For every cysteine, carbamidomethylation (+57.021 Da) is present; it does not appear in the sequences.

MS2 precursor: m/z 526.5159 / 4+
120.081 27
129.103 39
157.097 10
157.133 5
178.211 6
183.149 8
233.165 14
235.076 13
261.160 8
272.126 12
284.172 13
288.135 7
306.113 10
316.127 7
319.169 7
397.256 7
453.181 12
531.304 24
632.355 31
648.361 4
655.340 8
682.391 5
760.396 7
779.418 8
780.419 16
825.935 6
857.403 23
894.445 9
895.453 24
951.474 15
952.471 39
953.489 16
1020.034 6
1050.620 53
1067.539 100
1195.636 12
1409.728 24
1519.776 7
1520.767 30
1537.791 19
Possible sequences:
1) M[+15.9949]SAFLQDVKPLSDEELHK (confidence 0.99)
Modified residues: oxidation on M1
Molecular formula: C92H147N23O31S
Monoisotopic mass: 2102.0354 Da
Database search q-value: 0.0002
Organism: Trichoplusia ni
Fragment matches:
- y9, 1067.539
- y8-H2O, 952.471
- y1-H2O, 129.103
- y13-NH3, 1520.767
- F immonium, 120.081
- y12, 1409.728
- y7, 857.403
- y13, 1537.791
- FL-CO internal, 233.165
- b2, 235.076
- y2, 284.172
- b4, 453.181
- y10, 1195.636
- b3, 306.113
- FL internal, 261.160
- y5, 655.340
- y13-H2O++, 760.396
- y5-H2O++, 319.169
- y3, 397.256
- y13-H2O, 1519.776
- y14++, 825.935

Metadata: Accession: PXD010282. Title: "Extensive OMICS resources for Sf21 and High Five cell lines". The study's record names Spodoptera frugiperda and Trichoplusia ni. Sample conditions: strain: High Five; material: cells; extract: tryptic peptides, high pH reversed-phase prefractionated; method: MaxQuant Andromeda peak list, HCD FTMS. Proteins were cut into peptides with trypsin. Multiply charged fragments may be listed at their singly charged m/z, since the data were charge-deconvoluted.